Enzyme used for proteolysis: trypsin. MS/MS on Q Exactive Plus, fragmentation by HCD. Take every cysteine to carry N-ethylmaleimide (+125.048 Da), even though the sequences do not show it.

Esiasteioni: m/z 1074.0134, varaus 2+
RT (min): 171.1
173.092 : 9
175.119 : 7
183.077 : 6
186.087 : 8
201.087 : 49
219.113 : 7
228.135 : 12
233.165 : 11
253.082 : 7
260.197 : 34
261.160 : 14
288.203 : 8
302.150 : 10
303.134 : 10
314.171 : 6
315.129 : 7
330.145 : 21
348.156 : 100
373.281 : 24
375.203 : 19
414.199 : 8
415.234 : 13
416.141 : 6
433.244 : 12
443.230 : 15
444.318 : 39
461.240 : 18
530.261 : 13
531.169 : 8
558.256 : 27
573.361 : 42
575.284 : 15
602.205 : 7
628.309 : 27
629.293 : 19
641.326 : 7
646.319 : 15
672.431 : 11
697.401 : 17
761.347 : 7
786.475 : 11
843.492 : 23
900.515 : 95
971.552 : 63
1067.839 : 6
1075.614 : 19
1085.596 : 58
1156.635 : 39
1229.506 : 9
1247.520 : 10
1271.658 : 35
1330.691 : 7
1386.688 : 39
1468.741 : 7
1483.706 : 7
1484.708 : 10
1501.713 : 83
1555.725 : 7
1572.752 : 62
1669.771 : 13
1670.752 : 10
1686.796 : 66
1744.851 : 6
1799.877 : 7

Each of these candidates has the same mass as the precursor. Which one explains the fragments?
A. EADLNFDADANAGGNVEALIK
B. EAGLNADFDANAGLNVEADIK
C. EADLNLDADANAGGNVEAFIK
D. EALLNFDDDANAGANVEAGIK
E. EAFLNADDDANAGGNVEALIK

Choice E, EAFLNADDDANAGGNVEALIK.

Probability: 99%
Labelled peaks: a(2) at 173.092; b(2)-H2O at 183.077; int NA at 186.087; b(2) at 201.087; int AF at 219.113; int LN at 228.135; int FL-CO at 233.165; y(2) at 260.197; int FL at 261.160; int EAL at 314.171; b(3)-H2O at 330.145; b(3) at 348.156; y(3) at 373.281; int FLN at 375.203; int LNAD at 414.199; int NADD at 416.141; a(4) at 433.244; b(4)-H2O at 443.230; y(4) at 444.318; b(4) at 461.240; b(5)-NH3 at 558.256; y(5) at 573.361; b(5) at 575.284; b(6)-H2O at 628.309; b(6)-NH3 at 629.293; b(6) at 646.319; y(6) at 672.431; b(7) at 761.347; y(7) at 786.475; y(8) at 843.492; y(9) at 900.515; y(10) at 971.552; y(11) at 1085.596; y(12) at 1156.635; b(12)-H2O at 1229.506; b(12) at 1247.520; y(13) at 1271.658; y(14) at 1386.688; y(15)-H2O at 1483.706; y(15)-H2O 13C at 1484.708; y(15) at 1501.713; y(16)-NH3 at 1555.725; y(16) at 1572.752; y(17)-NH3 at 1669.771; y(17) at 1686.796; y(18) at 1799.877